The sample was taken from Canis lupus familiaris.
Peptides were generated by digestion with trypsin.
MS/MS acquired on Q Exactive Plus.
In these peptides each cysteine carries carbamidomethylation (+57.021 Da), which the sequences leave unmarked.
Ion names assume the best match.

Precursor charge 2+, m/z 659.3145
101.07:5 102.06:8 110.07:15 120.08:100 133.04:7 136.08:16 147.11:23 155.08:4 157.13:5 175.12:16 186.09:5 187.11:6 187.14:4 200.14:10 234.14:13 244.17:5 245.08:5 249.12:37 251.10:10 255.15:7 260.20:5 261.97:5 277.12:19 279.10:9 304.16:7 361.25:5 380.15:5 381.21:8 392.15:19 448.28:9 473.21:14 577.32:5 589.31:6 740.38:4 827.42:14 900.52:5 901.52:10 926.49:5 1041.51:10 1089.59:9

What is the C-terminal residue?
Lysine, i.e. K.

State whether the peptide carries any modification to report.
No modification to report.

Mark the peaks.
m/z 120.08: imm. F
m/z 249.12: a2
m/z 147.11: y1
m/z 392.15: b3
m/z 277.12: b2
m/z 136.08: imm. Y
m/z 827.42: y7
m/z 1041.51: y9
m/z 251.10: int SY
m/z 448.28: y4
m/z 102.06: imm. E
m/z 187.11: int VS
m/z 260.20: y2
m/z 361.25: y3
m/z 926.49: y8
m/z 380.15: int SYE
m/z 245.08: int ED
m/z 577.32: y5
m/z 740.38: y6

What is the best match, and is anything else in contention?
FEDVSYESTLK 0.99

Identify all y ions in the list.
y1, y2, y3, y4, y5, y6, y7, y8 and y9.

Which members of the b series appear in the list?
b2 and b3.

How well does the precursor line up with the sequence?
Theoretical m/z 659.3141; mass error +0.6 ppm.